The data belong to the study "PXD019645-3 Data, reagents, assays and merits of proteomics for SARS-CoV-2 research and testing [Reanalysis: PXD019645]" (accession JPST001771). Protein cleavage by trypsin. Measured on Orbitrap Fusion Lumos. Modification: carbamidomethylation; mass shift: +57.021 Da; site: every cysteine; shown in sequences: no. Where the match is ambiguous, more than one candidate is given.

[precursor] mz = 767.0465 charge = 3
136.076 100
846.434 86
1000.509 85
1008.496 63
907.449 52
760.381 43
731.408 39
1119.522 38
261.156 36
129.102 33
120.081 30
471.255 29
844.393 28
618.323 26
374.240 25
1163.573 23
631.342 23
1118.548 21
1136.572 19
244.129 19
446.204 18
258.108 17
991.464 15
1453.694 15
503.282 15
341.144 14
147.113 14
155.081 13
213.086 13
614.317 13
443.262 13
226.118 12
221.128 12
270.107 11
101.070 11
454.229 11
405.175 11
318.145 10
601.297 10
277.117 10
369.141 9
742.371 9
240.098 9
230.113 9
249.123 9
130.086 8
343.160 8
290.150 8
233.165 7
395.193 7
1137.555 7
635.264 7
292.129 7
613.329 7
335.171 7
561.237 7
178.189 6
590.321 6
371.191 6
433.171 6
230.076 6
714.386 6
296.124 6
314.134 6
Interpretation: KDNIFIDPGYQTFEQELNK
Confidence in the match: high
Mods: none; Monoisotopic mass: 2298.1168 Da; Mass error: +0.4 ppm; Share of listed intensity explained: 89%; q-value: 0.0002; Observed mass: 2298.118 Da; Order not shown by the fragments: K1-D2, N3-I4, P8-G9
Ions assigned: {"immonium Y": 136.076, "b7+": 846.434, "b9+": 1000.509, "y8+": 1008.496, "y7+": 907.449, "y6+": 760.381, "b6+": 731.408, "y9-NH3+": 1119.522, "y2+": 261.156, "y1-H2O+": 129.102, "immonium F": 120.081, "b4+": 471.255, "b5+": 618.323, "y3+": 374.240, "b10+": 1163.573, "y5+": 631.342, "y9-H2O+": 1118.548, "b2+": 244.129, "internal PGYQ": 446.204, "internal EQ": 258.108, "y8-NH3+": 991.464, "y12+": 1453.694, "y4+": 503.282, "b3-NH3+": 341.144, "y1+": 147.113, "internal PG": 155.081, "internal DP": 213.086, "y5-NH3+": 614.317, "a4+": 443.262, "b2-H2O+": 226.118, "internal TF-CO": 221.128, "internal DPG": 270.107, "immonium Q": 101.070, "y7++": 454.229, "internal FEQ": 405.175, "internal PGY": 318.145, "b5-NH3+": 601.297, "internal FE": 277.117, "y6-H2O+": 742.371, "internal EQ-H2O": 240.098, "internal QT": 230.113, "internal TF": 249.123, "y1-NH3+": 130.086, "internal DNI": 343.160, "internal YQ": 292.129, "y5-H2O+": 613.329, "internal QEL": 371.191, "internal DPGY": 433.171, "internal DN": 230.076, "b6-NH3+": 714.386}